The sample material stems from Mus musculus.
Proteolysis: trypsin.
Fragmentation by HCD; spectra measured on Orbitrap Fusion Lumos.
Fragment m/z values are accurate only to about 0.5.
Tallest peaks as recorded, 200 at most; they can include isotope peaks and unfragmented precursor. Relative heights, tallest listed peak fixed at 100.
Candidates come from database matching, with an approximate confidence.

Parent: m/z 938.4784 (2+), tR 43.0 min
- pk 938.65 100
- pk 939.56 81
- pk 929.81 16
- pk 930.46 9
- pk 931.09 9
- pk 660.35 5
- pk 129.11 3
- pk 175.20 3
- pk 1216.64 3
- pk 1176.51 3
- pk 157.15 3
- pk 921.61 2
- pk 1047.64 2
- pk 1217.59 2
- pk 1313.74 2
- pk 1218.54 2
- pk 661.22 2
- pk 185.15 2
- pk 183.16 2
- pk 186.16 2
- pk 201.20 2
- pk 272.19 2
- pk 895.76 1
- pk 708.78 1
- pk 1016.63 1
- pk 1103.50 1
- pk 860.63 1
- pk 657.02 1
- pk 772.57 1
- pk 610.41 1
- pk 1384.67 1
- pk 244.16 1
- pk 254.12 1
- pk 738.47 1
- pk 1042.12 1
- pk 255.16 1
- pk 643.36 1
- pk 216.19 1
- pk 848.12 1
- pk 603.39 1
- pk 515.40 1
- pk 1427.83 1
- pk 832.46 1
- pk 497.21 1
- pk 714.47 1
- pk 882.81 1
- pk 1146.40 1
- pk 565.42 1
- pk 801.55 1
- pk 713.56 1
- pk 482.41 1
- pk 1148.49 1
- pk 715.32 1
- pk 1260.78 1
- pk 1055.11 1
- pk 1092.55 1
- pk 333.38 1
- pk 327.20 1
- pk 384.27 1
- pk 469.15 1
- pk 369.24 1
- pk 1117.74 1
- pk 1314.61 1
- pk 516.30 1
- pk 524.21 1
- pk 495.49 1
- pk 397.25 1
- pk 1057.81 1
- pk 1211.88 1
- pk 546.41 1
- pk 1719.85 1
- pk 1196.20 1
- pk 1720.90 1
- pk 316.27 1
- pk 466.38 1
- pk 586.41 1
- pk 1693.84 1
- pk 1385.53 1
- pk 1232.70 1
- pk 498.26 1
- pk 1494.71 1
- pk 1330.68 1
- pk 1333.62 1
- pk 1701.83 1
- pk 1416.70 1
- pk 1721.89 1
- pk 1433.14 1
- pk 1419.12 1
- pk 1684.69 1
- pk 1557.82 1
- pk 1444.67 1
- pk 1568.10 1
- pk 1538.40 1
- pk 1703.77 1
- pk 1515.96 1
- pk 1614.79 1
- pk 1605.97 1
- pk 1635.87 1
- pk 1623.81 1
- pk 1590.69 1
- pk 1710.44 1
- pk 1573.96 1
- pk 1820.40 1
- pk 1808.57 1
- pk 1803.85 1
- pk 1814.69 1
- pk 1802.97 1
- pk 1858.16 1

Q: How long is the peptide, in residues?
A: 16 residues long.

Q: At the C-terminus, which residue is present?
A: The residue is arginine (R).

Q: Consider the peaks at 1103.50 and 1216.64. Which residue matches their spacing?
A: The peaks are 113.14 apart, matching leucine or isoleucine (L/I) with residue mass 113.08.

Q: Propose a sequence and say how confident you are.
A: RPQYDIWGNTVNVASR 99%

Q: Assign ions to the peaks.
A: 129.11 (a1); 157.15 (y1-H2O); 175.20 (y1); 244.16 (y2-H2O); 254.12 (b2); 316.27 (y3-NH3); 333.38 (y3); 546.41 (y5); 643.36 (b5-NH3); 660.35 (b5); 661.22 (b5 iso1); 929.81 (p-H2O²⁺); 930.46 (p-NH3²⁺); 1016.63 (b8); 1103.50 (y10); 1216.64 (y11); 1217.59 (y11 iso1); 1330.68 (b11); 1416.70 (a12); 1427.83 (b12-NH3); 1444.67 (b12); 1494.71 (y13); 1614.79 (b14); 1719.85 (y15); 1720.90 (y15 iso1)